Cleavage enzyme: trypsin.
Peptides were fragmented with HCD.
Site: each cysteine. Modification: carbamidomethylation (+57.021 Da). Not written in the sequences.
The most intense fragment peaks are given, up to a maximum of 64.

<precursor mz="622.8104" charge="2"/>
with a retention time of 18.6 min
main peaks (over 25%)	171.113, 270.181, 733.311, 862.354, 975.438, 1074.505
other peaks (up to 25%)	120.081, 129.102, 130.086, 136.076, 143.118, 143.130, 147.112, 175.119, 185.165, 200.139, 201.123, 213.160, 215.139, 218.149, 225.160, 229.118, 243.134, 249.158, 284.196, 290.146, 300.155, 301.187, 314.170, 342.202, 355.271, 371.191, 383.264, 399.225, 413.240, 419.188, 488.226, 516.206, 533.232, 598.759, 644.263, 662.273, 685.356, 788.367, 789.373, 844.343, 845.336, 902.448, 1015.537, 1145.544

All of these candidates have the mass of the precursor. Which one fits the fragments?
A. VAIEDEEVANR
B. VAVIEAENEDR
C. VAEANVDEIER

Answer: B

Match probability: 0.99
Identified fragments: 143.118 [a2], 171.113 [b2], 175.119 [y1], 185.165 [int. VI-CO], 213.160 [int. VI], 215.139 [int. IE-CO], 243.134 [int. IE], 270.181 [b3], 284.196 [int. AVI], 290.146 [y2], 314.170 [int. IEA], 342.202 [int. VIE], 355.271 [a4], 383.264 [b4], 413.240 [int. AVIE], 419.188 [y3], 488.226 [y8(2+)], 516.206 [y4-NH3], 533.232 [y4], 644.263 [y5-H2O], 662.273 [y5], 733.311 [y6], 844.343 [y7-H2O], 862.354 [y7], 975.438 [y8], 1074.505 [y9], 1145.544 [y10]